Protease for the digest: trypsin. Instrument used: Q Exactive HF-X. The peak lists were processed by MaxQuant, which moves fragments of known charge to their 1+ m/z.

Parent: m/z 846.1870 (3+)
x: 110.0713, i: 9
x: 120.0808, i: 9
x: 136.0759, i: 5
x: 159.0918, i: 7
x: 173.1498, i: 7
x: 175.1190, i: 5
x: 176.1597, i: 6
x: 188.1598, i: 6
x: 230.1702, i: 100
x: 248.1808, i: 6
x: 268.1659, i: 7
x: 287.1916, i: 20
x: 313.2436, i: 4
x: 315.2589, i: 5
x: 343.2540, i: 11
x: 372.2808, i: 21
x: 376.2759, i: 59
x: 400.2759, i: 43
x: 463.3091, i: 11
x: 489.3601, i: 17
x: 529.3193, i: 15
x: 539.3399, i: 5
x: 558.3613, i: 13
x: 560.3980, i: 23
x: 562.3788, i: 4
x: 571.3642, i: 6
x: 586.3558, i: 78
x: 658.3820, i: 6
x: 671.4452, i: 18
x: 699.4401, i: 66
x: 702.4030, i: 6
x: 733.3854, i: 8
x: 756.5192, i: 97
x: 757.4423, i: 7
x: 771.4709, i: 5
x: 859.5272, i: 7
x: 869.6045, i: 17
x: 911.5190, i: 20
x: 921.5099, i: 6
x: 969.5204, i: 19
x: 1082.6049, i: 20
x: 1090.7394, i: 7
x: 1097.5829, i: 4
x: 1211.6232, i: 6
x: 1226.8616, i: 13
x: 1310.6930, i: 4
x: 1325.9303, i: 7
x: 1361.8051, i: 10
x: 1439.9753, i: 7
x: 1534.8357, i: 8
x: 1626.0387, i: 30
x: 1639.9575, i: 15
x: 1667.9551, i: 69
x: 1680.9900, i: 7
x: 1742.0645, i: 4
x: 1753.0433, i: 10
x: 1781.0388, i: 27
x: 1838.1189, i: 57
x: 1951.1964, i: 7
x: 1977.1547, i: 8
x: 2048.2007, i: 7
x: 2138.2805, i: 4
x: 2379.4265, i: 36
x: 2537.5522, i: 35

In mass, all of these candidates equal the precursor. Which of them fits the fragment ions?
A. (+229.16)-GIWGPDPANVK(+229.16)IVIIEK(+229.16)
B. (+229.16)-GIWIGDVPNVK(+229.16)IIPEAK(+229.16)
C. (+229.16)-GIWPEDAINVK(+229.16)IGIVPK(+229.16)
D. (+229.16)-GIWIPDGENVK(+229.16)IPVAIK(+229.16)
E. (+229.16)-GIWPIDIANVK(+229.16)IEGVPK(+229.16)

Option D, (+229.16)-GIWIPDGENVK(+229.16)IPVAIK(+229.16). Matched b and y ions: 5 for A, 7 for B, 5 for C, 23 for D and 7 for E.

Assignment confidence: 99%
Fragment matches: 376.2759 = y1 +K(+229.16); 489.3601 = y2 +I; 560.3980 = y3 +A; 756.5192 = y5 +PV; 869.6045 = y6 +I; 1226.8616 = y7 +K(+229.16); 1325.9303 = y8 +V; 1439.9753 = y9 +N; 1626.0387 = y11 +GE; 1838.1189 = y13 +PD; 1951.1964 = y14 +I; 287.1916 = b1 +(+229.16)-G; 400.2759 = b2 +I; 586.3558 = b3 +W; 699.4401 = b4 +I; 911.5190 = b6 +PD; 1097.5829 = b8 +GE; 1211.6232 = b9 +N; 1310.6930 = b10 +V; 1667.9551 = b11 +K(+229.16); 1781.0388 = b12 +I; 1977.1547 = b14 +PV; 2048.2007 = b15 +A; 372.2808 = a2; 558.3613 = a3; 671.4452 = a4; 1639.9575 = a11; 1753.0433 = a12; 268.1659 = internal-PVA; 159.0918 = Imm-W; 230.1702 = intact tag